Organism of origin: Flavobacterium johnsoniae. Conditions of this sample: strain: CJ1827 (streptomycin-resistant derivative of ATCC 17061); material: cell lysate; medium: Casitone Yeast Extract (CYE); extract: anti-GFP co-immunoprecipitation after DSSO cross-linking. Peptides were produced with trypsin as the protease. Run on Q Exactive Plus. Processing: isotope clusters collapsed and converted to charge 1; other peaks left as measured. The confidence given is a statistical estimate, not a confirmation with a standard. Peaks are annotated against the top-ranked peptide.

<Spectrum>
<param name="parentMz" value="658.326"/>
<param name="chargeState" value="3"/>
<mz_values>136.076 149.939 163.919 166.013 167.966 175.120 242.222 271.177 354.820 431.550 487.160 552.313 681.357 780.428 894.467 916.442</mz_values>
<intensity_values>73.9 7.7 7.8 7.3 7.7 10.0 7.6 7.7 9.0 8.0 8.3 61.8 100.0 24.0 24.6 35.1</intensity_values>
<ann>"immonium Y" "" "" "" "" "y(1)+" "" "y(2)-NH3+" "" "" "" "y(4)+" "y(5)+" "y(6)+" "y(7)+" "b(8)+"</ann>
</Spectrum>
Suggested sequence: FPISNLEDYNVETYLR (probable)
Elemental formula: C90H133N21O29
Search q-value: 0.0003
Measured neutral mass: 1971.956 Da
Order not fixed by the main ion series: F1-D8, T13-L15